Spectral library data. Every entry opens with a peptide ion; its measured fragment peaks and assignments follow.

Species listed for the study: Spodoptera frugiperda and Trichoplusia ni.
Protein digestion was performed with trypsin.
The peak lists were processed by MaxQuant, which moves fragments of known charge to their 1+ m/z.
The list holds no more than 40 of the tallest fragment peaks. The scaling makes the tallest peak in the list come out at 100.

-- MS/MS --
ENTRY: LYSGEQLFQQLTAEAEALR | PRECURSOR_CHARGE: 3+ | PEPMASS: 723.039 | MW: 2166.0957
mz|Int.|ion
120.0806|19|imm F
136.0756|14|imm Y
145.0967|3|
147.4129|19|
175.1189|5|y1
176.6903|3|
178.2353|11|
249.1601|20|a2
257.1255|5|internal QQ
277.1556|5|b2
359.2385|5|y3
550.2487|4|b5
559.3194|25|y5
678.3115|7|b6
679.9939|5|
688.3681|34|y6
759.4019|51|y7
791.3940|12|b7
804.0948|5|
830.2069|4|
860.4460|100|y8
939.4673|6|
973.5303|28|y9
1064.5907|5|
1084.5741|7|y10-NH3
1101.5898|17|y10
1102.5769|7|
1194.5729|12|b10
1229.6158|5|
Confidence: 99%

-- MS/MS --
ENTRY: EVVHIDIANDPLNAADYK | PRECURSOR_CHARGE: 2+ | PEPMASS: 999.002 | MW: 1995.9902
mz|Int.|ion
147.1130|9|y1
201.1236|8|a2
223.1552|12|internal HI-CO
229.1183|14|b2
237.1350|11|internal VH
251.1504|10|internal HI
310.1761|40|y2
325.1867|8|internal PLN
366.1770|15|internal HID
419.2412|8|
425.2032|12|y3
437.2522|17|a4
447.2350|17|b4-H2O
465.2464|72|b4
496.2412|16|y4
550.3342|11|a5
567.2775|18|y5
578.3308|28|b5
582.2895|18|internal PLNAAD
675.3477|15|b6-H2O
681.3206|20|y6
693.3574|36|b6
779.3652|15|
806.4411|17|b7
877.4756|8|b8
891.4580|100|y8
991.5222|10|b9
1006.4870|13|y9
1088.5503|9|
1089.5387|11|
1106.5483|48|b10
1120.5262|15|y10
1191.5642|37|y11
1203.6050|9|b11
1304.6525|20|y12
1419.6761|58|y13
1532.7609|32|y14
1669.8173|24|y15
1978.9843|15|
1997.9930|28|
Confidence: 99%

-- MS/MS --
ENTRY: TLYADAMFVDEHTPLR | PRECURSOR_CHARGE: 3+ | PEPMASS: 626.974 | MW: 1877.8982
mz|Int.|ion
120.0814|3|imm F
129.1027|4|
136.0758|41|imm Y
148.2872|3|
170.5981|3|
175.1186|5|y1
187.0716|4|internal AD
187.1445|100|a2
207.1128|12|
215.1400|25|b2
240.6814|3|
258.1088|5|internal ADA
318.1122|5|internal DAM
350.1351|14|internal YAD
378.2032|4|b3
385.2558|27|y3
421.1740|4|internal YADA
427.0053|3|
483.9574|4|
486.3073|7|y4
506.1662|3|
554.8589|3|
557.2880|6|y9++
564.2393|5|
570.7280|4|
613.8081|4|y10-H2O++
622.8112|5|y10++
623.3672|5|y5
658.8394|5|
751.3622|12|y13++
752.4110|21|y6
832.8936|16|y14++
833.3806|5|
867.4365|50|y7
966.5016|43|y8
1113.5720|71|y9
1244.6133|20|y10
1430.6740|12|y12
Confidence: 99%